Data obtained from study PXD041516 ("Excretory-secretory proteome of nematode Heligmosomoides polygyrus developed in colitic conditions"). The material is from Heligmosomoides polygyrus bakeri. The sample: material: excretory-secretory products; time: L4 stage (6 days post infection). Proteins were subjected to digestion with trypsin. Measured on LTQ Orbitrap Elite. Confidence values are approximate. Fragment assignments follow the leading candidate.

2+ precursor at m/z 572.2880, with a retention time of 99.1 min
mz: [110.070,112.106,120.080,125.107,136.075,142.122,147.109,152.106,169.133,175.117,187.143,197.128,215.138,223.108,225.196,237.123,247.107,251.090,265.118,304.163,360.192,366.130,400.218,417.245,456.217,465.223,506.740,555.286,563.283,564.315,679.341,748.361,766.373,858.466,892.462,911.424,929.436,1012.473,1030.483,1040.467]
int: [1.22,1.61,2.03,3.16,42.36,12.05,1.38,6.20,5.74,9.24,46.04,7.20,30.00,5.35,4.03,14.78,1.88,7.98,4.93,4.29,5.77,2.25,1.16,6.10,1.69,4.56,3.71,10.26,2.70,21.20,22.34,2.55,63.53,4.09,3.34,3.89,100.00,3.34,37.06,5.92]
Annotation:
175.117 → y1
304.163 → y2
417.245 → y3
564.315 → y4
679.341 → y5
766.373 → y6
929.436 → y7
465.223 → y7^2+
1030.483 → y8
215.138 → b2
400.218 → y3-NH3
748.361 → y6-H2O
911.424 → y7-H2O
456.217 → y7-H2O^2+
1012.473 → y8-H2O
506.740 → y8-H2O^2+
197.128 → b2-H2O
360.192 → b3-H2O
187.143 → a2
563.283 → prec-H2O^2+
237.123 → TY-CO internal
247.107 → TY-H2O internal
265.118 → TY internal
366.130 → YSD internal
120.080 → imm F
136.075 → imm Y
Assignment: LTYSDFLER [99%]
Modifications: none | Monoisotopic mass: 1142.5608 Da | Precursor mass error: +0.6 ppm | Backbone bonds with an ion: 8 of 8 | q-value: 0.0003 | Protein match: Venom allergen/ancylostoma secreted protein-like 6 (G4XWX3) | Protein positions: 265-273 | Organism: Heligmosomoides polygyrus | Residues whose order the peaks leave open: none